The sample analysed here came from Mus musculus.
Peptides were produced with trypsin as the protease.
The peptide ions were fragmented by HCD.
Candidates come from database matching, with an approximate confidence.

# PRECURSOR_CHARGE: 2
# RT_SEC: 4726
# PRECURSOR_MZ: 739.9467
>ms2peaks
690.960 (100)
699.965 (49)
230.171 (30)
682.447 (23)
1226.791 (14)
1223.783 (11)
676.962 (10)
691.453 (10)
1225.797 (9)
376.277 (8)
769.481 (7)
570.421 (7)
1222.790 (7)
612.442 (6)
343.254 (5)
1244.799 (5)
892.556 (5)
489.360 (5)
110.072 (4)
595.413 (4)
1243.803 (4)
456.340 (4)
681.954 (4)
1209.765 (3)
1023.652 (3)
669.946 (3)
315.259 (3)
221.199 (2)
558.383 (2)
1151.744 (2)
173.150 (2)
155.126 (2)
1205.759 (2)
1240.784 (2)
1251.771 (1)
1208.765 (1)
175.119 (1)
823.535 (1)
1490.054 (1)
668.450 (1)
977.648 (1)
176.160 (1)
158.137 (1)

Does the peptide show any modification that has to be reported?
Yes. The peptide carries the following: a TMT 6/10/11-plex tag on the N-terminus, phosphorylation on S6 and a TMT 6/10/11-plex tag on K8.

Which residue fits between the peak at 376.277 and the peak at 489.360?
The spacing of 113.083 matches leucine or isoleucine (L/I), whose residue mass is 113.084.

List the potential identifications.
(tmt)-LLRPNS(ph)LK(tmt), very strong, 99%

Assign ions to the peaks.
{"whole tag": 230.171, "a1": 315.259, "b1": 343.254, "y1": 376.277, "b2": 456.340, "y2": 489.360, "y3-H3PO4": 558.383, "b3-NH3": 595.413, "b3": 612.442, "precursor-H3PO4++": 690.960, "y5-H3PO4": 769.481, "b5": 823.535, "b6-H3PO4": 892.556}

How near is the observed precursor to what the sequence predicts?
Calculation gives m/z 739.9466, hence an error of +0.1 ppm.